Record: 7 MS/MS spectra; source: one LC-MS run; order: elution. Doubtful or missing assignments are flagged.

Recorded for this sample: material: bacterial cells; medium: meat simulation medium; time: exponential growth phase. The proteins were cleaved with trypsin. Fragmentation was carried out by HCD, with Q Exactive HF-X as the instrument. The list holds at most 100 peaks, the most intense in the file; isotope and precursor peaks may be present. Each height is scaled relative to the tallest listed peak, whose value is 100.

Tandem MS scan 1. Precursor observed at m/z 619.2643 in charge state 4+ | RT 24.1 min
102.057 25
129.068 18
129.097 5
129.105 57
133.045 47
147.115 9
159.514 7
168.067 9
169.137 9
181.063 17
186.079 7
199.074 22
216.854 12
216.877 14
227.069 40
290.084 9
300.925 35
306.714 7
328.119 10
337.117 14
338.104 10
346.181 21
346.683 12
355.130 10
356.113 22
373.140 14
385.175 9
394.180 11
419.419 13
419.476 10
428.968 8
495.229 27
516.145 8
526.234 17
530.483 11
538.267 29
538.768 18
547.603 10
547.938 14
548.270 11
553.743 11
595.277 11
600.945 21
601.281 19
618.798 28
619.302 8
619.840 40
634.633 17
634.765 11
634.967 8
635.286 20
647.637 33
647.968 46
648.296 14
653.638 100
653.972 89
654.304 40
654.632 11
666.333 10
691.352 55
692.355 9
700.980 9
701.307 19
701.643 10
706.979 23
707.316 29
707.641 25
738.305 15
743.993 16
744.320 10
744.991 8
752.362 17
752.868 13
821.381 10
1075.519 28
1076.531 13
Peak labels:
147.115: y1
394.180: y3
495.229: y4
691.352: y6
346.181: y6++
1075.519: y10
538.267: y10++
666.333: y13++
647.637: y19+++
700.980: y20+++
743.993: y21+++
129.105: y1-H2O
227.069: b2-H2O
356.113: b3-H2O
516.145: b4-H2O
102.057: a1
385.175: PGTE internal
133.045: immonium C(cam)
346.683: y6++ iso1
538.768: y10++ iso1
647.968: y19+++ iso1
648.296: y19+++ iso2
692.355: y6 iso1
1076.531: y10 iso1
Top hit: EDEC[Carbamidomethyl]GTC[Carbamidomethyl]HGN[Ammonia-loss]GAKPGTEPVTC[Carbamidomethyl]SK - 0.35

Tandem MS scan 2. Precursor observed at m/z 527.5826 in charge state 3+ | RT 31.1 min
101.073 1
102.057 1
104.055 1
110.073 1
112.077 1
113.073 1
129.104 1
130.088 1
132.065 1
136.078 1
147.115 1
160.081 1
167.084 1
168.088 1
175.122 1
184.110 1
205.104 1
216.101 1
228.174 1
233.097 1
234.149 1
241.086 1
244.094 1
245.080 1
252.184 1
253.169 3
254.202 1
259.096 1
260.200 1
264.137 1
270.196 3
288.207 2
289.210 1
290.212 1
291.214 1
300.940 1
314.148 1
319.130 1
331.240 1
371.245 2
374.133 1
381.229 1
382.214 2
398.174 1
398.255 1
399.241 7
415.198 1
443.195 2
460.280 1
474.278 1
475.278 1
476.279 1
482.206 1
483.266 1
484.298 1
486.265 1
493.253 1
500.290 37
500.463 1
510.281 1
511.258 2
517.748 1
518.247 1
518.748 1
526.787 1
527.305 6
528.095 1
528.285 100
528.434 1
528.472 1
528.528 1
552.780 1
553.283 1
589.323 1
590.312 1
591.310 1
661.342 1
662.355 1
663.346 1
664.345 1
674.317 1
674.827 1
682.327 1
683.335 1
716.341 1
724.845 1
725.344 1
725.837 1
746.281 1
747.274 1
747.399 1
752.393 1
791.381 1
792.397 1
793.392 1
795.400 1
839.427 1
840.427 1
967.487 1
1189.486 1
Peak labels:
147.115: y1
260.200: y2
331.240: y3
460.280: y4
589.323: y5
752.393: y6
839.427: y7
967.487: y8
552.780: y9++
674.317: y11++
724.845: y12++
233.097: b2
130.088: y1-NH3
205.104: a2
104.055: immonium M
110.073: immonium H
136.078: immonium Y
553.283: y9++ iso1
725.344: y12++ iso1
840.427: y7 iso1
Top hit: MTNEHQSYEEALK selected as M+1 - 0.65

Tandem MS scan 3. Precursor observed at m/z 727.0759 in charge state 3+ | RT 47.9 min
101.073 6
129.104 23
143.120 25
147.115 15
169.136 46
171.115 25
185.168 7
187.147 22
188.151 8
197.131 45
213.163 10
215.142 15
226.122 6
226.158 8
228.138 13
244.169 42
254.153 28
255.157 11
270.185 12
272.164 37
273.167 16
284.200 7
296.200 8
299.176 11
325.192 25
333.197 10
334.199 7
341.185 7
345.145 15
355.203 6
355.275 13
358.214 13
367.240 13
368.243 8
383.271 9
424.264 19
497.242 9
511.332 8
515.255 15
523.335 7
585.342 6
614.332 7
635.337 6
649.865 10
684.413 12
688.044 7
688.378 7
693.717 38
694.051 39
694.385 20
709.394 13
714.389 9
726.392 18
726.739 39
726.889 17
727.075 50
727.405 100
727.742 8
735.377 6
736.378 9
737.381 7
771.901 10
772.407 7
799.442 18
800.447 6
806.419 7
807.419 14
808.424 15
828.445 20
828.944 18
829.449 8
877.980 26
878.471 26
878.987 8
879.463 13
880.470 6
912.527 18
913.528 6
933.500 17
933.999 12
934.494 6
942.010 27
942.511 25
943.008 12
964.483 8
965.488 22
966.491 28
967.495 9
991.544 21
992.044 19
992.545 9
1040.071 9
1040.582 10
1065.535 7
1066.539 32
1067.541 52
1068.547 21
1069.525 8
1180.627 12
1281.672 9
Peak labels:
147.115: y1
244.169: y2
358.214: y3
585.342: y5
684.413: y6
799.442: y7
912.527: y8
649.865: y12++
714.389: y13++
771.901: y14++
828.445: y15++
877.980: y16++
942.010: y17++
991.544: y18++
1040.071: y19++
693.717: y19+++
197.131: b2
296.200: b3
424.264: b4
523.335: b5
129.104: y1-H2O
226.158: y2-H2O
341.185: y3-NH3
933.500: y17-NH3++
169.136: a2
726.739: precursor+++
325.192: PVQ internal
101.073: immonium Q
694.051: y19+++ iso1
694.385: y19+++ iso2
727.075: precursor+++ iso1
727.405: precursor+++ iso2
727.742: precursor+++ iso3
772.407: y14++ iso1
800.447: y7 iso1
828.944: y15++ iso1
829.449: y15++ iso2
913.528: y8 iso1
933.999: y17-NH3++ iso1
934.494: y17-NH3++ iso2
942.511: y17++ iso1
943.008: y17++ iso2
992.044: y18++ iso1
992.545: y18++ iso2
1040.582: y19++ iso1
Top hit: VPVQVLDESGNKLDVNINPK selected as M+1 - 0.99
Intensity explained: 54% | Residues the ladder does not order: S9-K12, N16-I17

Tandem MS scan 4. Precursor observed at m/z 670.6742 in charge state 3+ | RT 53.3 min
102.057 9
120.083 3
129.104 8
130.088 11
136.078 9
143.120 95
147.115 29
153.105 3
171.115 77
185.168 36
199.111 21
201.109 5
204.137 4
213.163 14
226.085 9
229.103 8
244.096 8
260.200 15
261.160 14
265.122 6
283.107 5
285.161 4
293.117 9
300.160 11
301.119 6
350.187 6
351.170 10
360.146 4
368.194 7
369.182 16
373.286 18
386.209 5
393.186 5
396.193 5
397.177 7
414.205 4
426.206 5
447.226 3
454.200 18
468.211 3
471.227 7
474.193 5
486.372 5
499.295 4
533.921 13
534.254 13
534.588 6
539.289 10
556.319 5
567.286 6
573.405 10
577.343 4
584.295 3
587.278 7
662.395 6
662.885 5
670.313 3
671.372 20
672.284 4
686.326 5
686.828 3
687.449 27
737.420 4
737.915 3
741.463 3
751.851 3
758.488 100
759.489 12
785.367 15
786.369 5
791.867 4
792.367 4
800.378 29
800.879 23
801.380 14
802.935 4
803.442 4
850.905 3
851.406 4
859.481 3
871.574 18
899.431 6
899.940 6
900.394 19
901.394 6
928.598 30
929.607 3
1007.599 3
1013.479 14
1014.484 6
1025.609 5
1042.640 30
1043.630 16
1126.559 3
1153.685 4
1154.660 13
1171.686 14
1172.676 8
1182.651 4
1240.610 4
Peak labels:
147.115: y1
261.160: y2
447.226: y4
785.367: y8
393.186: y8++
900.394: y9
1013.479: y10
1126.559: y11
1240.610: y12
686.326: y13++
751.851: y14++
800.378: y15++
850.905: y16++
899.431: y17++
213.163: b2
129.104: y1-H2O
130.088: y1-NH3
791.867: y15-NH3++
185.168: a2
301.119: ADN internal
360.146: PMM internal
474.193: PMMN internal
587.278: PMMNI internal
686.828: y13++ iso1
786.369: y8 iso1
792.367: y15-NH3++ iso1
800.879: y15++ iso1
801.380: y15++ iso2
851.406: y16++ iso1
899.940: y17++ iso1
901.394: y9 iso1
1014.484: y10 iso1
Top hit: VLPTPMMNIIN[Deamidated]GGSHADNK - 0.99
Intensity explained: 27% | Residues the ladder does not order: V1-L2, G12-H15, A16-D17

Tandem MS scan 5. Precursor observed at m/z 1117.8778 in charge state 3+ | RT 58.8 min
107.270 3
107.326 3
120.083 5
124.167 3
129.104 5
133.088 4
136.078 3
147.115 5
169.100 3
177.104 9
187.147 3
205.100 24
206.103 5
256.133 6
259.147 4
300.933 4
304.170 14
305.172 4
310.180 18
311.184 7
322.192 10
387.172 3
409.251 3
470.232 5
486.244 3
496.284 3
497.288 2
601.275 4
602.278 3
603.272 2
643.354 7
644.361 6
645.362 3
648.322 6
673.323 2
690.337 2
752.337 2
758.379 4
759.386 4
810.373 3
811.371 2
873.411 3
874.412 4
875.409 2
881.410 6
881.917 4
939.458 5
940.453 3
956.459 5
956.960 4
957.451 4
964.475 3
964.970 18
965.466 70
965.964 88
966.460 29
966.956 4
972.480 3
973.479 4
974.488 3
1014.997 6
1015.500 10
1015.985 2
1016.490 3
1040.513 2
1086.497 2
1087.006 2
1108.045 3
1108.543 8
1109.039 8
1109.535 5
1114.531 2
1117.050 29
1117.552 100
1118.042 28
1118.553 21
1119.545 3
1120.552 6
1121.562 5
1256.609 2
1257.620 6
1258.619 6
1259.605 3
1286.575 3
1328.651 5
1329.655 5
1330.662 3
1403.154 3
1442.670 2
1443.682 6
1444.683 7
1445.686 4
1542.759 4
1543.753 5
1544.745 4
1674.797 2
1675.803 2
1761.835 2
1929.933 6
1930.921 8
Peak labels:
322.192: y2
648.322: y6
939.458: y9
470.232: y9++
1086.497: y20++
205.100: b2
304.170: b3
177.104: a2
120.083: immonium F
136.078: immonium Y
206.103: b2 iso1
305.172: b3 iso1
940.453: y9 iso1
1087.006: y20++ iso1
Top hit: FGVIEGLM[Oxidation]TTIHAYTGDQMTLDGPHPGGDFR selected as M+2 - 0.55

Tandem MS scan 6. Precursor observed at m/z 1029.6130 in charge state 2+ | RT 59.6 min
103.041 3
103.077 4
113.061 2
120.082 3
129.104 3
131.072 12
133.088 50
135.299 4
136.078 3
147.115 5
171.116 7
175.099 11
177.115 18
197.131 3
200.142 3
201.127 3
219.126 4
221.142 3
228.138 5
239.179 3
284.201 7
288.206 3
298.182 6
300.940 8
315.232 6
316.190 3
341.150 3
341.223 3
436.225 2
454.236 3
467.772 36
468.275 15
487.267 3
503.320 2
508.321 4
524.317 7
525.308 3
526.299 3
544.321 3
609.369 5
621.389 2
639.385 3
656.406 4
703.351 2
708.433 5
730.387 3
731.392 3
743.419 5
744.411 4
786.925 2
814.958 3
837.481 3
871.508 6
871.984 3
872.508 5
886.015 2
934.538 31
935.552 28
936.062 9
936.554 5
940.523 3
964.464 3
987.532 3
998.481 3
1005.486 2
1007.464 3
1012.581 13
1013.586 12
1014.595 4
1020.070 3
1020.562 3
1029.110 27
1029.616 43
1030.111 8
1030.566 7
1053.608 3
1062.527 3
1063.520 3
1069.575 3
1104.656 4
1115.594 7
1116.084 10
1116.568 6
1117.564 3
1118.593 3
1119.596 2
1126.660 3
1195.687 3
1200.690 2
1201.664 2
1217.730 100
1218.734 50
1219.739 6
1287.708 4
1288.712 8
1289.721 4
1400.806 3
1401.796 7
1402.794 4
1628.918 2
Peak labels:
147.115: y1
743.419: y7
871.508: y8
1287.708: y12
1400.806: y13
316.190: b3
656.406: b6
129.104: y1-H2O
298.182: b3-H2O
525.308: b5-H2O
526.299: b5-NH3
639.385: b6-NH3
872.508: y8 iso1
1288.712: y12 iso1
1289.721: y12 iso2
Top hit: TTLLNILSTIDKPTNGQVK selected as M+2 - 0.75; TTLLNILSTIDKPTN[Deamidated]GQVK selected as M+1 - 0.10
Either deamidation, or the instrument picked a heavier isotope.

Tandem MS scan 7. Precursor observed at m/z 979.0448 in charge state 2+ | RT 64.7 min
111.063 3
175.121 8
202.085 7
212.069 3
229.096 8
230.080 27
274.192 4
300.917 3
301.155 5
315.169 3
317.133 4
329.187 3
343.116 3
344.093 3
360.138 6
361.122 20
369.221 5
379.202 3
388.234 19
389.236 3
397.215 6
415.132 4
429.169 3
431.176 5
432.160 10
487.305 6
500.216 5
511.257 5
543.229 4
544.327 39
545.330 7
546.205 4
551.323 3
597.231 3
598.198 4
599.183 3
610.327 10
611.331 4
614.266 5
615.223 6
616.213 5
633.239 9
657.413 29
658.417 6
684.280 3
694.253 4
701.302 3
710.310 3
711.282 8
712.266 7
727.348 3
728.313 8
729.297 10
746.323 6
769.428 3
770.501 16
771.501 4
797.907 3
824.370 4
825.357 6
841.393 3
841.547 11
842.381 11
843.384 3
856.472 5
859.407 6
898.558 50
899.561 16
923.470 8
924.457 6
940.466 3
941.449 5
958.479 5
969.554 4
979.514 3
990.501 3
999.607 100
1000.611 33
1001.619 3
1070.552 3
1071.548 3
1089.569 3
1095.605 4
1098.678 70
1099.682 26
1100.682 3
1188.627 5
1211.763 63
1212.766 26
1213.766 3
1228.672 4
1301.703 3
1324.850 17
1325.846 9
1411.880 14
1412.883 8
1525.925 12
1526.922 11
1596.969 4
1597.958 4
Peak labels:
175.121: y1
274.192: y2
388.234: y3
487.305: y4
544.327: y5
657.413: y6
770.501: y7
898.558: y9
999.607: y10
1098.678: y11
1211.763: y12
1324.850: y13
1411.880: y14
1525.925: y15
1596.969: y16
230.080: b2
361.122: b3
432.160: b4
546.205: b5
633.239: b6
746.323: b7
859.407: b8
958.479: b9
212.069: b2-H2O
344.093: b3-NH3
415.132: b4-NH3
615.223: b6-H2O
616.213: b6-NH3
728.313: b7-H2O
729.297: b7-NH3
841.393: b8-H2O
842.381: b8-NH3
940.466: b9-H2O
941.449: b9-NH3
202.085: a2
315.169: NSL internal
317.133: MAN internal
329.187: VTGA internal
389.236: y3 iso1
545.330: y5 iso1
658.417: y6 iso1
771.501: y7 iso1
843.384: b8-NH3 iso1
899.561: y9 iso1
1000.611: y10 iso1
1001.619: y10 iso2
1099.682: y11 iso1
1100.682: y11 iso2
1212.766: y12 iso1
1213.766: y12 iso2
1325.846: y13 iso1
1412.883: y14 iso1
1526.922: y15 iso1
Top hit: NN[Deamidated]MANSLLVTGAILGVNVR - 0.90; N[Deamidated]NMANSLLVTGAILGVNVR - 0.05
Too few site-determining ions to place the modification firmly.
Intensity explained: 79% | Residues the ladder does not order: N1-N2, G11-A12